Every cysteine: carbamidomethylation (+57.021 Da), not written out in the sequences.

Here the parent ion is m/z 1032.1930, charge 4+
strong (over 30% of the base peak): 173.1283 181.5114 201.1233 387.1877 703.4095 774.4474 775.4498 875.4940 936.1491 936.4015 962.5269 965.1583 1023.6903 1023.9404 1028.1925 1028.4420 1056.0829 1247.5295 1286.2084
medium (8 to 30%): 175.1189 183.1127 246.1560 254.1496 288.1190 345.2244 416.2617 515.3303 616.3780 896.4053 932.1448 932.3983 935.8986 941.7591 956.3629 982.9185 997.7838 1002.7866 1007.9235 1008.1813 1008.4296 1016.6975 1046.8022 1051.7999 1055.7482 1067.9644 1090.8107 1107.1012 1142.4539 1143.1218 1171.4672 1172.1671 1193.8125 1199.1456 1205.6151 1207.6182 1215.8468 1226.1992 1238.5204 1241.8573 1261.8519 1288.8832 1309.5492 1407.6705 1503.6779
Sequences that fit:
1) VTADPMDEDM(ox)PSPPARHEPMDHDMSDNESTASTVAVAR - less likely, 30%
2) VTADPMDEDMPSPPARHEPM(ox)DHDMSDNESTASTVAVAR - less likely, 25%
3) VTADPMDEDMPSPPARHEPMDHDM(ox)SDNESTASTVAVAR - less likely, 20%
4) VTADPM(ox)DEDMPSPPARHEPMDHDMSDNESTASTVAVAR - less likely, 15%
Positional isomers that this scan does not fully resolve.
Neutral mass: 4124.743 Da
What each peak is (first sequence):
173.1283,a2
175.1189,y1
183.1127,b2-H2O
201.1233,b2
246.1560,y2
254.1496,b3-H2O
288.1190,int(TAD)
345.2244,y3
387.1877,b4
416.2617,y4
515.3303,y5
616.3780,y6
703.4095,y7
774.4474,y8
875.4940,y9
932.3983,b17(2+)
956.3629,b9-H2O
962.5269,y10
1205.6151,y12
1407.6705,y14

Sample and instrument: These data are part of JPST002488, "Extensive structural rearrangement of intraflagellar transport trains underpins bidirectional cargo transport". The sample is from Chlamydomonas reinhardtii. Sample details: strain: CC-4422 (dhc1b-3, mt+); genotype: dhc1b-3 temperature-sensitive dynein-2 heavy chain mutant; material: cilia; treatment: 34 °C for 10 hours, in situ DSSO cross-linking; medium: Tris-acetate-phosphate (TAP); extract: DSSO cross-linked peptides, size exclusion chromatography fraction; fraction: SEC A4. Peptides were produced with trypsin as the protease. The instrument used was Orbitrap Eclipse.